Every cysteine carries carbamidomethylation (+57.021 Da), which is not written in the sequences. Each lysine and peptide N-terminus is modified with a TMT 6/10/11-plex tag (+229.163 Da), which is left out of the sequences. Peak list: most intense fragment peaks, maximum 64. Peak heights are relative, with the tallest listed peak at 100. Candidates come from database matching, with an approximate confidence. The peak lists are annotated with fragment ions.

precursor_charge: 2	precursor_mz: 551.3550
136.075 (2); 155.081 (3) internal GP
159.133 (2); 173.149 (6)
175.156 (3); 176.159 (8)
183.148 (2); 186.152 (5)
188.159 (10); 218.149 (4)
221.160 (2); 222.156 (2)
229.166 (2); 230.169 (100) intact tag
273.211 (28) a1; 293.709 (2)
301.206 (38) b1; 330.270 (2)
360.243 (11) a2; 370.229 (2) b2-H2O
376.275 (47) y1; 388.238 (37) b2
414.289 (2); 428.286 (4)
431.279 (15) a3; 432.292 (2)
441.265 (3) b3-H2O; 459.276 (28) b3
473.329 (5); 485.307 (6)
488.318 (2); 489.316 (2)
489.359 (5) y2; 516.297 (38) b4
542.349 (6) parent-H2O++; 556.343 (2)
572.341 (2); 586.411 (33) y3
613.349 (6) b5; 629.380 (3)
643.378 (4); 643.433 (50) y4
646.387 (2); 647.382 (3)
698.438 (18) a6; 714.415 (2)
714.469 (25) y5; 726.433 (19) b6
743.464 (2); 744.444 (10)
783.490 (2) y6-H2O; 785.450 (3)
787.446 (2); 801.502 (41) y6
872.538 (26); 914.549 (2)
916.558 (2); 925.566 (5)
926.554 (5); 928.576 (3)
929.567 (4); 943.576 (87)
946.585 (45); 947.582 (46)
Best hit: ASAGPLK (99%)
Share of listed intensity explained: 62%
Bonds covered: 6 of 6
Order not fixed by the main ion series: none

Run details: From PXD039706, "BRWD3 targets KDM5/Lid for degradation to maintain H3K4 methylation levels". The sample was obtained from Drosophila melanogaster. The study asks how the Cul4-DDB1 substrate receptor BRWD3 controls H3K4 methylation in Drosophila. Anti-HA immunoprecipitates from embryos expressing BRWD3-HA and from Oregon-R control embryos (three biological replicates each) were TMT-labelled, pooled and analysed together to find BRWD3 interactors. Sample conditions: material: embryos; time: 18-24 h after egg laying; extract: anti-HA immunoprecipitation; mixed conditions: BRWD3-HA IP and Oregon-R control IP, 3 replicates each. The protease used was trypsin. Instrument: Orbitrap Fusion (fragmentation by HCD).